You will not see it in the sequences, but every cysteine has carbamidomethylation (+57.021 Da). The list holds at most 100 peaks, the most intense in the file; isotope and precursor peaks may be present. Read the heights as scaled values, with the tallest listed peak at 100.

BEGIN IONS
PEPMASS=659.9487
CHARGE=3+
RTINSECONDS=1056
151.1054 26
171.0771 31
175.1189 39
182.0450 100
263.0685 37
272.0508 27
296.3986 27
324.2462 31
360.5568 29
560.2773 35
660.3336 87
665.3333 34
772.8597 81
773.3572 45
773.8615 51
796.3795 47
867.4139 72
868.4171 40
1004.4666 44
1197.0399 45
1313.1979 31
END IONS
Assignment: DM(+15.99)GNPSNNQHAMNNVYR - fairly confident
Mods: oxidation on M2
Molecular formula: C78H120N28O29S2
Matched intensity: 51%
Bonds covered: 7 of 16
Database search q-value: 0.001
Neutral mass: 1976.824 Da
Residues whose order the peaks leave open: D1-M2, G3-N4, P5-Q9, N13-Y16
Peak labels: y1 (175.1189), y5 (665.3333), y6 (796.3795), y7 (867.4139), y8 (1004.4666), y13^2 (772.8597), b2 (263.0685), y13^2 13C (773.3572), y13^2 13C2 (773.8615), y7 13C (868.4171)

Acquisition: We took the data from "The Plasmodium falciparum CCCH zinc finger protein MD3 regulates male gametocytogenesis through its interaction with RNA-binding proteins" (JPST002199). Recorded for this sample: organism: Plasmodium falciparum. The protein sample was treated with trypsin for digestion. For these spectra the fragmentation method was HCD.